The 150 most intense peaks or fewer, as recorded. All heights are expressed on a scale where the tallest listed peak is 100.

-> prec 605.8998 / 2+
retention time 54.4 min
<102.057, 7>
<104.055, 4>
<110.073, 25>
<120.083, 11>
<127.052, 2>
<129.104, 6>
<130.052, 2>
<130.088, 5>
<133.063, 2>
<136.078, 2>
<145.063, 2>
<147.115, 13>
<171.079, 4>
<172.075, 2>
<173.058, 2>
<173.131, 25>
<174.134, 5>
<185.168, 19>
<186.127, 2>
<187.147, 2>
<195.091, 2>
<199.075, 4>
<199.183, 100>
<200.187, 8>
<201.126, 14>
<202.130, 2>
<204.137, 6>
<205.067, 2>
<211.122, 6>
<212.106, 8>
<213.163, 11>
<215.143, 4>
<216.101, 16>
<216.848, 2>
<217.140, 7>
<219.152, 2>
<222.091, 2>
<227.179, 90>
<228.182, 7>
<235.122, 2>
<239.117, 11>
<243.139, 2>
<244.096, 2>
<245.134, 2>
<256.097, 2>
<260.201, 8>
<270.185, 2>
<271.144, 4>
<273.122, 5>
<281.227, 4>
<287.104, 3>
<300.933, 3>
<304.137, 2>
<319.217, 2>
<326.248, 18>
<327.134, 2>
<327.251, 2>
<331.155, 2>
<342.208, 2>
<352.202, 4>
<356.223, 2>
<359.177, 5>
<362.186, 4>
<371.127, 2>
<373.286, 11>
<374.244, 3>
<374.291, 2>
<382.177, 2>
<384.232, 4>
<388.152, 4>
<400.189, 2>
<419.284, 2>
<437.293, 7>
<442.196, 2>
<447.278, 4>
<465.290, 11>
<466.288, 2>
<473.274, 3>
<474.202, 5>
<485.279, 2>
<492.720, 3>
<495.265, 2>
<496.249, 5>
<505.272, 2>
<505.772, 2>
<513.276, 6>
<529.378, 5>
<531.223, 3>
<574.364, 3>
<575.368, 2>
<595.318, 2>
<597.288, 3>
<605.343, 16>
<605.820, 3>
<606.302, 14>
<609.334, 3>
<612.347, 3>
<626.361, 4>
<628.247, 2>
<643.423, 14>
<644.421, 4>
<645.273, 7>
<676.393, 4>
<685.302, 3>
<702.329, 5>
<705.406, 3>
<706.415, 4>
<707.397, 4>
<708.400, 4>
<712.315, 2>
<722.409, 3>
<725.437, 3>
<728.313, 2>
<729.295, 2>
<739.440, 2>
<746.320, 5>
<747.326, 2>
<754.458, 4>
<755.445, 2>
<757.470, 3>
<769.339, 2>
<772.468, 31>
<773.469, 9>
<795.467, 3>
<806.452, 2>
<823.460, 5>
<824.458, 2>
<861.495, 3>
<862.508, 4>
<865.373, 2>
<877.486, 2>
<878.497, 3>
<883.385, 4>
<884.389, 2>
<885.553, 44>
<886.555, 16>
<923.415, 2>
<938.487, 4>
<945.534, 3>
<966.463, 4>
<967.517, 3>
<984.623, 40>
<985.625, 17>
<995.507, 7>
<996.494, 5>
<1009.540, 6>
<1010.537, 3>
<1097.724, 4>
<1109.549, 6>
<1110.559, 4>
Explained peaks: 147.115 [y1]; 260.201 [y2]; 373.286 [y3]; 529.378 [y5]; 643.423 [y6]; 772.468 [y7]; 885.553 [y8]; 984.623 [y9]; 227.179 [b2]; 326.248 [b3]; 739.440 [b7]; 129.104 [y1-H2O]; 130.088 [y1-NH3]; 754.458 [y7-H2O]; 755.445 [y7-NH3]; 199.183 [a2]; 172.075 [internal NG]; 185.168 [internal LV-CO]; 213.163 [internal LV]; 215.143 [internal LE-CO]; 216.101 [internal EN-CO]; 243.139 [internal LE]; 244.096 [internal EN]; 270.185 [internal GVI]; 271.144 [internal NGV]; 342.208 [internal VLE]; 384.232 [internal NGVI]; 400.189 [internal ENGV]; 102.057 [E immonium]; 200.187 [a2 isotope]; 228.182 [b2 isotope]; 327.251 [b3 isotope]; 374.291 [y3 isotope]; 644.421 [y6 isotope]; 773.469 [y7 isotope]; 886.555 [y8 isotope]; 985.625 [y9 isotope]
Peptide call: LLVLENGVIIK
Estimated probability: 99%
Modifications: none
Formula: C57H103N13O15
Monoisotopic mass: 1209.7697 Da
Precursor mass error: +12.7 ppm
Intensity explained: 53%
Cleavages seen: 9 of 10
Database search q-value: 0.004
Source protein: ABC transporter ATP-binding protein (yhcH, A0A1D2JW17)
Position in protein: 206-216
Species: Brochothrix thermosphacta
Order not shown by the fragments: none
Apparently also in the isolation window: SIM[Oxidation]GVMSLGIGK, charge 2, m/z 604.83; its peaks: 201.126 [b2]; 204.137 [y2]; 374.244 [y4]; 574.364 [y6]; 705.406 [y7]; 861.495 [y9]

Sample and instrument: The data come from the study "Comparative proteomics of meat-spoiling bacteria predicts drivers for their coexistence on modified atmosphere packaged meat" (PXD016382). Sample conditions: material: bacterial cells; medium: meat simulation medium; time: exponential growth phase. Proteolytic enzyme: trypsin. Fragmentation by HCD; spectra measured on Q Exactive HF-X.